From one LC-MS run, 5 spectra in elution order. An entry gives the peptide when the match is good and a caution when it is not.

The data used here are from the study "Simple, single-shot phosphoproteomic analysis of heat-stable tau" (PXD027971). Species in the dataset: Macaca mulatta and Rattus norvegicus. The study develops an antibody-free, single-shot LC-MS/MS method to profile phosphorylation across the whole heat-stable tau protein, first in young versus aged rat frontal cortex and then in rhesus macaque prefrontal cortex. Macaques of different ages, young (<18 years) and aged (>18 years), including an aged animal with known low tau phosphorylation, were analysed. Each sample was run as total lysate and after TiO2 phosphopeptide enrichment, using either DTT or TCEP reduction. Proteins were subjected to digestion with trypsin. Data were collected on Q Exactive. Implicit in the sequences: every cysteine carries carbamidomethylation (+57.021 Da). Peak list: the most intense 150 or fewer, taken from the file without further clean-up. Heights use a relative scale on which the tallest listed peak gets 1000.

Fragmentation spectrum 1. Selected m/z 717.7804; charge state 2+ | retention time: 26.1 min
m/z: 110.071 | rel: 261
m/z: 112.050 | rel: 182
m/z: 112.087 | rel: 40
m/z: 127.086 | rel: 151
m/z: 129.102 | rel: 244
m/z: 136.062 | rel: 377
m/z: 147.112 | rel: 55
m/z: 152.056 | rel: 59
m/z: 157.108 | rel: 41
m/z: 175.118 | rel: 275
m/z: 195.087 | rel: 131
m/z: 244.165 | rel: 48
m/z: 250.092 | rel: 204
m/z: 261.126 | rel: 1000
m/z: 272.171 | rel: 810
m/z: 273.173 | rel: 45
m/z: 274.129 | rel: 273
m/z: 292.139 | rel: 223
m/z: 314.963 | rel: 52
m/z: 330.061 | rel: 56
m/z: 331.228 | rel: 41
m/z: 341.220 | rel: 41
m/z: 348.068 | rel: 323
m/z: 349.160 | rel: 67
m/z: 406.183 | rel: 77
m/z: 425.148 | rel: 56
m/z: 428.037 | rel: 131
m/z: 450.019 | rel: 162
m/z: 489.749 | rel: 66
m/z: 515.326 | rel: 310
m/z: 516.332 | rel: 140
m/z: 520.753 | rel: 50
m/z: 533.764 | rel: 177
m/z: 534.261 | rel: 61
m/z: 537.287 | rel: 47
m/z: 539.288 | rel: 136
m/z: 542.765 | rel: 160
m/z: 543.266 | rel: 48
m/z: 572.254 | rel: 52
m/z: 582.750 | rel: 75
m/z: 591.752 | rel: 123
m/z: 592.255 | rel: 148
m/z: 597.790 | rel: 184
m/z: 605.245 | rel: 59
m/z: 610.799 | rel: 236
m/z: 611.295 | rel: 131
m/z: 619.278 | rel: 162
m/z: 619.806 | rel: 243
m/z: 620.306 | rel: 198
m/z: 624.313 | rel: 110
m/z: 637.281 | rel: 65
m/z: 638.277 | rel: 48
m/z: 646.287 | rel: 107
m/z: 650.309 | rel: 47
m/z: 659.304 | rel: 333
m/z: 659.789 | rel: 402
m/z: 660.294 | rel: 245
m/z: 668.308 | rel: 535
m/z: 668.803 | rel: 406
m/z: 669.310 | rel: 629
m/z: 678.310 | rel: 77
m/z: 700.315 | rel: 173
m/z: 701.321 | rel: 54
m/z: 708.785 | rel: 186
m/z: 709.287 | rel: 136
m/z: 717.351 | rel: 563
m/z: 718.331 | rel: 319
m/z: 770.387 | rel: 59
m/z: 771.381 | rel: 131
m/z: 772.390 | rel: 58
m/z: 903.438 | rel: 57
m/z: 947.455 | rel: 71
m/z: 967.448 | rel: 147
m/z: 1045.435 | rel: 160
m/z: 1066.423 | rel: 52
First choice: GPHGGPS[+79.9663]QPTS[+79.9663]PR [high, 90%]
Ion assignments:
* 175.118 = y_1
* 272.171 = y_2
* 292.139 = b_3
* 349.160 = b_4
* 406.183 = b_5
* 157.108 = y_1-18
* 539.288 = y_5-98
* 1045.435 = y_10-98
* 591.752 = y_11-98^2
* 274.129 = b_3-18
* 572.254 = b_7-98
* 700.315 = b_8-98
* 127.086 = a_2
* 110.071 = Imm-H
* 112.087 = Imm-R-17
* 273.173 = y_2+i
* 592.255 = y_11-98^2+i
* 701.321 = b_8-98+i

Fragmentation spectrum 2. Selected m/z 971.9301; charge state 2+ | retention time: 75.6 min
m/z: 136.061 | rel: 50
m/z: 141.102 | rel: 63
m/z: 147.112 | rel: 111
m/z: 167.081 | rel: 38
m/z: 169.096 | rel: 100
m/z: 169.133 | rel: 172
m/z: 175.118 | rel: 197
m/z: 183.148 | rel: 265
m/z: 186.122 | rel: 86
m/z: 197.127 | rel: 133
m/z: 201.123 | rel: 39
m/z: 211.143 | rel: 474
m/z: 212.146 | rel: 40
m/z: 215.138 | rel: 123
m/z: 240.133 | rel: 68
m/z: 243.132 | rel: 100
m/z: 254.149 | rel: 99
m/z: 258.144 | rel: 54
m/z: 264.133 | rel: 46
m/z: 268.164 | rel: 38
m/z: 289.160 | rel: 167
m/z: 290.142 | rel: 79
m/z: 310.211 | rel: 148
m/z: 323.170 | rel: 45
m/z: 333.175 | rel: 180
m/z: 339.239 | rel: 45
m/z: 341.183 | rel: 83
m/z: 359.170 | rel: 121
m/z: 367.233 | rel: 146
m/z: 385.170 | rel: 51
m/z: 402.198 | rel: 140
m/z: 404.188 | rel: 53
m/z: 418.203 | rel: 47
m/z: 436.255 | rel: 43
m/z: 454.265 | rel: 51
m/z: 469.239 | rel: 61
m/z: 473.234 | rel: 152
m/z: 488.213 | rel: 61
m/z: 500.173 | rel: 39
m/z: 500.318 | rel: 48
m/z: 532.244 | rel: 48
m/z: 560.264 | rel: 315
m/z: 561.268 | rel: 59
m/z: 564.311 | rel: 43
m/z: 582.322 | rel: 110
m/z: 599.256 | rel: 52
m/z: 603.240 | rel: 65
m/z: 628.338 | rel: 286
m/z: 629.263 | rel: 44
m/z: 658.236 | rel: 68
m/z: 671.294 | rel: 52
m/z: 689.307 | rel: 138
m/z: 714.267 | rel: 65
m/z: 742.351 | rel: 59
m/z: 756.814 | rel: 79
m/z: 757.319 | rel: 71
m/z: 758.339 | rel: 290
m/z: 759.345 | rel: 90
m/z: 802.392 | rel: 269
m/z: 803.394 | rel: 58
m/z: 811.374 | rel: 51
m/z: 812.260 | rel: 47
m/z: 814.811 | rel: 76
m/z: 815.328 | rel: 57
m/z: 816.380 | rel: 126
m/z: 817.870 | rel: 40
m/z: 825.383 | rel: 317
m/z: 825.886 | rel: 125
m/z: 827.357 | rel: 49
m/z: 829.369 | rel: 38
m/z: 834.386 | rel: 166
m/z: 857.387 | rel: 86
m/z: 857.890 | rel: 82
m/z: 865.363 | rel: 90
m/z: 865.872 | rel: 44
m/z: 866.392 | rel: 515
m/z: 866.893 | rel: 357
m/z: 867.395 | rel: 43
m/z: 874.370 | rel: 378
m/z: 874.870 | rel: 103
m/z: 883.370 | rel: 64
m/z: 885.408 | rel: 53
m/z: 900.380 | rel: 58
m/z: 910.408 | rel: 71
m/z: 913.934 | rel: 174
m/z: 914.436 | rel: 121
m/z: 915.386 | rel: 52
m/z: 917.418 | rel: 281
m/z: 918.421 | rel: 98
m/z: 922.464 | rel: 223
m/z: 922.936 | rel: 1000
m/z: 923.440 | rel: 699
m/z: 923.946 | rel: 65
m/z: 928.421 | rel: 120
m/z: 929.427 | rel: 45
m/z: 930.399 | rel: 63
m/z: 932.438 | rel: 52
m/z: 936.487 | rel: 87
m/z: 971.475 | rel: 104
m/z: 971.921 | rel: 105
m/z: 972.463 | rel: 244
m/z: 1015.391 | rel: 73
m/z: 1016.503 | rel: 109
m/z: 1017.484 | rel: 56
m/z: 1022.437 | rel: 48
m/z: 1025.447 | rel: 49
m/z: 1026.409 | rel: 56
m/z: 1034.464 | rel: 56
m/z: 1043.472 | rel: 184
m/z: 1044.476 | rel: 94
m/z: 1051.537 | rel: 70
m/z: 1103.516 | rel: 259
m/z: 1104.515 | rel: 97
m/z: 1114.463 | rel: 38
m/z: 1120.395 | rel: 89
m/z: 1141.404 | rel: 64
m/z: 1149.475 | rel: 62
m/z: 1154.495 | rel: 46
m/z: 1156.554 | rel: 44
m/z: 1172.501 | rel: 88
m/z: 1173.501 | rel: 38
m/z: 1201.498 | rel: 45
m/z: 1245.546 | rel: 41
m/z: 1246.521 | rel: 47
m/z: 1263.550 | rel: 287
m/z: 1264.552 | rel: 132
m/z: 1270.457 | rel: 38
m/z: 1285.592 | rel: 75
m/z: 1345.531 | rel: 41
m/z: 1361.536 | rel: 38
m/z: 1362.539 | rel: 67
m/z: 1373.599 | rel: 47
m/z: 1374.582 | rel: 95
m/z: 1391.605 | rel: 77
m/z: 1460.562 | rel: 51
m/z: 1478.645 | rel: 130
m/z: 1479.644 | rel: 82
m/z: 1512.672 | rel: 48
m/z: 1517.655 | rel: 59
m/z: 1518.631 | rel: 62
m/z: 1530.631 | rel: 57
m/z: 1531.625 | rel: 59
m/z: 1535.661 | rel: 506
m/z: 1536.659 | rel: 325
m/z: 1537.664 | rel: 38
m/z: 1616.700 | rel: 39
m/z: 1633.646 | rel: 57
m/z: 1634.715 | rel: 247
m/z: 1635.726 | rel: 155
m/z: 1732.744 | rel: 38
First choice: LPVGSQCSVDLESAS[+79.9663]GEK [high, 95%]
Ion assignments:
* 147.112 = y_1
* 333.175 = y_3
* 500.173 = y_4
* 658.236 = y_6
* 1015.391 = y_9
* 1114.463 = y_10
* 1201.498 = y_11
* 1361.536 = y_12
* 1633.646 = y_15
* 915.386 = y_17^2
* 211.143 = b_2
* 310.211 = b_3
* 367.233 = b_4
* 454.265 = b_5
* 582.322 = b_6
* 742.351 = b_7
* 1043.472 = b_10
* 1156.554 = b_11
* 1285.592 = b_12
* 258.144 = y_2-18
* 402.198 = y_4-98
* 473.234 = y_5-98
* 560.264 = y_6-98
* 689.307 = y_7-98
* 802.392 = y_8-98
* 917.418 = y_9-98
* 1103.516 = y_11-98
* 1263.550 = y_12-98
* 1391.605 = y_13-98
* 1478.645 = y_14-98
* 1535.661 = y_15-98
* 1634.715 = y_16-98
* 817.870 = y_16-98^2
* 866.392 = y_17-98^2
* 436.255 = b_5-18
* 564.311 = b_6-18
* 811.374 = b_8-18
* 183.148 = a_2
* 339.239 = a_4
* 922.936 = precursor-98^2
* 971.921 = precursor^2
* 169.133 = internal-PV-28
* 197.127 = internal-PV
* 215.138 = internal-LE-28
* 243.132 = internal-LE
* 254.149 = internal-PVG
* 341.183 = internal-PVGS
* 469.239 = internal-PVGSQ
* 212.146 = b_2+i
* 561.268 = y_6-98+i
* 803.394 = y_8-98+i
* 866.893 = y_17-98^2+i
* 867.395 = y_17-98^2+2i
* 918.421 = y_9-98+i
* 923.440 = precursor-98^2+i
* 923.946 = precursor-98^2+2i
* 1044.476 = b_10+i
* 1104.515 = y_11-98+i
* 1264.552 = y_12-98+i
* 1479.644 = y_14-98+i
* 1536.659 = y_15-98+i
* 1537.664 = y_15-98+2i
* 1635.726 = y_16-98+i

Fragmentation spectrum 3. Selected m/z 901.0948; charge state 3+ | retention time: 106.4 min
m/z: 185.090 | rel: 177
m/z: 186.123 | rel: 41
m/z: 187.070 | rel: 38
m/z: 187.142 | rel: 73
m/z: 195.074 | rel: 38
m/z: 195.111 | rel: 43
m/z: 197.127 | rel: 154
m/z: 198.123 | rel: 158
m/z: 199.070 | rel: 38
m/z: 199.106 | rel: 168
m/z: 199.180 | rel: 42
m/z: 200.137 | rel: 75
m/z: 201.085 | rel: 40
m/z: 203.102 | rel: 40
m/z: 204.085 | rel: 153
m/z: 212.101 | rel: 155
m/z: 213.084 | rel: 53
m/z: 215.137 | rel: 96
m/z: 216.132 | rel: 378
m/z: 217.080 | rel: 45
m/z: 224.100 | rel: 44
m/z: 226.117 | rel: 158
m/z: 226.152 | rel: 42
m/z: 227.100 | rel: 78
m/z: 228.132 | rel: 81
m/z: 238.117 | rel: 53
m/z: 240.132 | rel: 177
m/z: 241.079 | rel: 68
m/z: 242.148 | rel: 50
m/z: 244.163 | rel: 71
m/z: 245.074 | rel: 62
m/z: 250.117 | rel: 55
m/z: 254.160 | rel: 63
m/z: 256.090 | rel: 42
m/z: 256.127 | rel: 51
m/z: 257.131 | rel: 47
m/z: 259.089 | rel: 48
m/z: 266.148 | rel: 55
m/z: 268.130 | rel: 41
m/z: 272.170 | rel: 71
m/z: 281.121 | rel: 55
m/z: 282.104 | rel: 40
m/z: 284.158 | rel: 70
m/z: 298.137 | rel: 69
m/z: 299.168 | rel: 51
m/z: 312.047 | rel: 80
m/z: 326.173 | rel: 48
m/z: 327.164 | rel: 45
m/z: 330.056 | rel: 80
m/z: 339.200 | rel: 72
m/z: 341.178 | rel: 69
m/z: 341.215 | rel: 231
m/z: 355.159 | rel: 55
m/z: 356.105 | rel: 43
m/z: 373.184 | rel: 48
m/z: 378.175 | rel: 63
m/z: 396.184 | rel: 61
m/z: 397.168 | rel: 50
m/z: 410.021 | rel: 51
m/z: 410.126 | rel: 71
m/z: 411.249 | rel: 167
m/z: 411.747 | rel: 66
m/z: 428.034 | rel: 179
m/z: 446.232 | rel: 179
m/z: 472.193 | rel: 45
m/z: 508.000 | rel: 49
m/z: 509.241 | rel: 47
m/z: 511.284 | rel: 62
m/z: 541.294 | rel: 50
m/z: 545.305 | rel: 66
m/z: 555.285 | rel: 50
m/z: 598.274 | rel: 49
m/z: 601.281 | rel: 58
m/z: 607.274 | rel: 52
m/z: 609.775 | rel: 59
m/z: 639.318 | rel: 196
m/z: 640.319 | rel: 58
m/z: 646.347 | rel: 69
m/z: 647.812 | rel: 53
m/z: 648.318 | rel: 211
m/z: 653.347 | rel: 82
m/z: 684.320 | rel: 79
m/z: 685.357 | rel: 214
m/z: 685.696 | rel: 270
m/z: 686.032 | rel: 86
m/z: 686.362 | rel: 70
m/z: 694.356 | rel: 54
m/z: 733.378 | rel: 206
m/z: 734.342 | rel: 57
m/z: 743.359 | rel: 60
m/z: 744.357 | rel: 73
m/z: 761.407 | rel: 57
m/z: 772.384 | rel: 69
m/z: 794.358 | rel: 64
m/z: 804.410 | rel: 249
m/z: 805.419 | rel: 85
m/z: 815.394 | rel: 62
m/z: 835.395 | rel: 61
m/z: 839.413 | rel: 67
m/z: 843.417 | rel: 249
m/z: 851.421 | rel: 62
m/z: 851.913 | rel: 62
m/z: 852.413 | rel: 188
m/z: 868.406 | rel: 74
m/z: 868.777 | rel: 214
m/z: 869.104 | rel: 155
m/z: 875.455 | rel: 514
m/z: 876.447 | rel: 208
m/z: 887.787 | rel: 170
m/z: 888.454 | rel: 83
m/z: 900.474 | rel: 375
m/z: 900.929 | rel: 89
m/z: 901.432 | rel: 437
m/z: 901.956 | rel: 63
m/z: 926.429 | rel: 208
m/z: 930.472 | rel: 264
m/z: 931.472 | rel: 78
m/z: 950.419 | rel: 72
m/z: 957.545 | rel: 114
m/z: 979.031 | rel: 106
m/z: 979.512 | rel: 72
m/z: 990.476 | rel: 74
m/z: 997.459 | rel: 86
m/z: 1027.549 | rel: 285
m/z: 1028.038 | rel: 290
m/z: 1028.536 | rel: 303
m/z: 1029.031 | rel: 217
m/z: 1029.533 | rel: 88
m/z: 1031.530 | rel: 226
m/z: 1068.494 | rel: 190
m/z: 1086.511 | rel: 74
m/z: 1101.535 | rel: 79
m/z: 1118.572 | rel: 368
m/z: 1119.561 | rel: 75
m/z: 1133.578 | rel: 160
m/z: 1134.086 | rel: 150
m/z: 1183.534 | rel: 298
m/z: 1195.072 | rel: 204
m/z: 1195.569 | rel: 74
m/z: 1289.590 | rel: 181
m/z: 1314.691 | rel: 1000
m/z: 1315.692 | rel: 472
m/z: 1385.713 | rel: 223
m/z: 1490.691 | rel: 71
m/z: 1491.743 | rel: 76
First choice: SKS[+79.9663]FDYGNLSHAPVSGVAASTVSPSR [low, 40%] / SKSFDYGNLS[+79.9663]HAPVSGVAASTVSPSR [very low, 35%] / S[+79.9663]KSFDYGNLSHAPVSGVAASTVSPSR [very low, 15%]
Ion assignments, assuming the first:
* 446.232 = y_4
* 545.305 = y_5
* 646.347 = y_6
* 733.378 = y_7
* 804.410 = y_8
* 875.455 = y_9
* 1031.530 = y_11
* 1118.572 = y_12
* 1314.691 = y_14
* 1385.713 = y_15
* 1086.511 = y_22^2
* 216.132 = b_2
* 1101.535 = y_12-17
* 198.123 = b_2-18
* 199.106 = b_2-17
* 609.775 = b_11-98^2
* 1289.590 = b_12-98
* 743.359 = b_14-98^2
* 815.394 = b_16-98^2
* 228.132 = internal-GVA
* 242.148 = internal-VAA
* 266.148 = internal-PVS-18
* 284.158 = internal-PVS
* 299.168 = internal-GVAA
* 341.178 = internal-PVSG
* 511.284 = internal-PVSGVA
* 805.419 = y_8+i
* 1315.692 = y_14+i

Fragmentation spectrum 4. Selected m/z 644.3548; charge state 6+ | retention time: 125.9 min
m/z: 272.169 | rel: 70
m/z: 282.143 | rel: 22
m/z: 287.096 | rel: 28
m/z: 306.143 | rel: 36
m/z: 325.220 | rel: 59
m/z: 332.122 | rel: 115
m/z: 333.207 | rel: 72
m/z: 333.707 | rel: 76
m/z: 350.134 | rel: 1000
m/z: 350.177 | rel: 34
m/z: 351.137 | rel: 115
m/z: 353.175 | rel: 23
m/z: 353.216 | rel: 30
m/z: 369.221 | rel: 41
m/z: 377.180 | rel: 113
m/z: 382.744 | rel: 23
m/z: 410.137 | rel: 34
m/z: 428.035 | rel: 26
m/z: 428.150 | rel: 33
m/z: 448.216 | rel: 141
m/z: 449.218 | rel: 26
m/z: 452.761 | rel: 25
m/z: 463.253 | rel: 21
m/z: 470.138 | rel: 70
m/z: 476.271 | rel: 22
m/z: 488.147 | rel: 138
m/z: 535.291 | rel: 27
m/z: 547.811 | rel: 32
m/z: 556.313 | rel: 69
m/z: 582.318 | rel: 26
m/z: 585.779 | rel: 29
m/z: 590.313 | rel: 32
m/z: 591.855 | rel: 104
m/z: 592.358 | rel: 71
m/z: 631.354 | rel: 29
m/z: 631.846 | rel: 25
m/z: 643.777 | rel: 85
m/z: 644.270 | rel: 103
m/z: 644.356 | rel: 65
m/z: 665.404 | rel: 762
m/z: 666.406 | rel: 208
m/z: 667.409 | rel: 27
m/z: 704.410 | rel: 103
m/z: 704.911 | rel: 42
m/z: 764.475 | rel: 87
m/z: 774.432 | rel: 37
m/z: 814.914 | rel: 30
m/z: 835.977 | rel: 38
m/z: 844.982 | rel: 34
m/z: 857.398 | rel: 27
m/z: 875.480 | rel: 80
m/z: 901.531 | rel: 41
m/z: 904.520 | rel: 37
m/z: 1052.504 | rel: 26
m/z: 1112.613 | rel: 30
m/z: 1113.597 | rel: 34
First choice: QPPAALAKPPGT[+79.9663]PPSLGTSPVKPPSPGAPALHVPAKPPR [very low, 25%] / QPPAALAKPPGTPPSLGTSPVKPPS[+79.9663]PGAPALHVPAKPPR [very low, 15%] / QPPAALAKPPGTPPSLGTS[+79.9663]PVKPPSPGAPALHVPAKPPR [very low, 15%]
Ion assignments, assuming the first:
* 272.169 = y_2
* 369.221 = y_3
* 665.404 = y_6
* 333.207 = y_6^2
* 764.475 = y_7
* 382.744 = y_7^2
* 901.531 = y_8
* 591.855 = y_11^2
* 704.410 = y_14^2
* 844.982 = y_17^2
* 835.977 = y_17-18^2
* 306.143 = b_3-17
* 377.180 = b_4-17
* 448.216 = b_5-17
* 631.354 = b_7-18
* 556.313 = b_12-98^2
* 644.356 = precursor^6
* 282.143 = internal-PPS
* 325.220 = internal-PVK
* 353.216 = internal-PAAL
* 449.218 = b_5-17+i
* 592.358 = y_11^2+i
* 666.406 = y_6+i
* 667.409 = y_6+2i
* 704.911 = y_14^2+i

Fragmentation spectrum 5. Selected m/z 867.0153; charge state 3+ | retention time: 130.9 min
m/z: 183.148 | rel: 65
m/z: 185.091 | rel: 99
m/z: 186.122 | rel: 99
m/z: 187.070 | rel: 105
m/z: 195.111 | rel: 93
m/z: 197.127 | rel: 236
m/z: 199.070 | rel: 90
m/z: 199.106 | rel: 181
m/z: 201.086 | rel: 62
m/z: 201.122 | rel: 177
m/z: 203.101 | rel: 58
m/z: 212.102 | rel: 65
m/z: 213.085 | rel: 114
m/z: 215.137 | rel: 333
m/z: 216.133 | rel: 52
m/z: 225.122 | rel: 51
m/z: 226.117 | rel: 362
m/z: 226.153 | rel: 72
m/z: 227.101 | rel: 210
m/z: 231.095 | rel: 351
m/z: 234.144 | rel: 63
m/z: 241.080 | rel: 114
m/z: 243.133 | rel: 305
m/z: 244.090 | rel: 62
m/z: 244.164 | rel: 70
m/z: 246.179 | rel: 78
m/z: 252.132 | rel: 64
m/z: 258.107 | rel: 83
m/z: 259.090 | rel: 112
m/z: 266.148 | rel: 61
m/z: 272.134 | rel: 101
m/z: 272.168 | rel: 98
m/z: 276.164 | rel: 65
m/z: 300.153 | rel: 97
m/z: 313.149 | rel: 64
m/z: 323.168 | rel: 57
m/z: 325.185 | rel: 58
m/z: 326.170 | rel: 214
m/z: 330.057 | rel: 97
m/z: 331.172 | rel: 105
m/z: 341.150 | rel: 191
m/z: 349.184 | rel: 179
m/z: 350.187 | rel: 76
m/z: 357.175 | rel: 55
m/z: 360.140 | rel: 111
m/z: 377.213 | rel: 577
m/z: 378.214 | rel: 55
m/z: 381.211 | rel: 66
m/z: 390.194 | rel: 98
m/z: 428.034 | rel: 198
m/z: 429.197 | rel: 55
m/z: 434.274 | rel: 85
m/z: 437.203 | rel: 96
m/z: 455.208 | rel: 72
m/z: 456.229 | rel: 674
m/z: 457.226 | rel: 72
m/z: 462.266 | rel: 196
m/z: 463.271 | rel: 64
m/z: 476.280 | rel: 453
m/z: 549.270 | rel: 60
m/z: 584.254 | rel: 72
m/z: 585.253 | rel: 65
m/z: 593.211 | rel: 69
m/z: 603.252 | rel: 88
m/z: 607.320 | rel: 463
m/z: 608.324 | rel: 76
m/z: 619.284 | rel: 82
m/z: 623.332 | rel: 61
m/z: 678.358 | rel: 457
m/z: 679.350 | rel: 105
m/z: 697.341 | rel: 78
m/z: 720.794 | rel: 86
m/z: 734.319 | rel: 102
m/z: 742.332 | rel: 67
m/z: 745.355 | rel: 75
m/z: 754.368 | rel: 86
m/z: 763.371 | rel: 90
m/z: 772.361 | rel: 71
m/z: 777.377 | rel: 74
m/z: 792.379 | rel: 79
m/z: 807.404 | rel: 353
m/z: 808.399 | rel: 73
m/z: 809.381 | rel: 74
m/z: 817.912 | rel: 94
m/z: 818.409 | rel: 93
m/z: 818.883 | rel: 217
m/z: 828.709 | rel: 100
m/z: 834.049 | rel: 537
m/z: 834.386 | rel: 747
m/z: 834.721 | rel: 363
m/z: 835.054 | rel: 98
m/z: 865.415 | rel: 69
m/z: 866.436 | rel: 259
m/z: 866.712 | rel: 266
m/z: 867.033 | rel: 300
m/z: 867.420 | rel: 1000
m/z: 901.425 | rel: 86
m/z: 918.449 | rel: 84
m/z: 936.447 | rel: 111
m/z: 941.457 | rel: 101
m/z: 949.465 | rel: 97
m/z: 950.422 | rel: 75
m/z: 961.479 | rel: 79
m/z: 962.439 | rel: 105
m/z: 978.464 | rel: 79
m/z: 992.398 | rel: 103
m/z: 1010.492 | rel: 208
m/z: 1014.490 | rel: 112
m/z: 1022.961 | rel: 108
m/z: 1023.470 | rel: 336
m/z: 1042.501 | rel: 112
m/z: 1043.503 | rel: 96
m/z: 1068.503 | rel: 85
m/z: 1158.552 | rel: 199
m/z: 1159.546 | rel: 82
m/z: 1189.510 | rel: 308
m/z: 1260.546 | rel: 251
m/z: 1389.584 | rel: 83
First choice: ELTEELGELEAS[+79.9663]S[+79.9663]DEEAMVTTR [very high, 98%]
Ion assignments:
* 276.164 = y_2
* 377.213 = y_3
* 476.280 = y_4
* 607.320 = y_5
* 678.358 = y_6
* 807.404 = y_7
* 936.447 = y_8
* 243.133 = b_2
* 772.361 = b_7
* 901.425 = b_8
* 1014.490 = b_9
* 331.172 = y_6-17^2
* 225.122 = b_2-18
* 326.170 = b_3-18
* 455.208 = b_4-18
* 584.254 = b_5-18
* 697.341 = b_6-18
* 754.368 = b_7-18
* 215.137 = a_2
* 300.153 = internal-ELG
* 360.140 = internal-TEE
* 429.197 = internal-EELG
* 378.214 = y_3+i
* 608.324 = y_5+i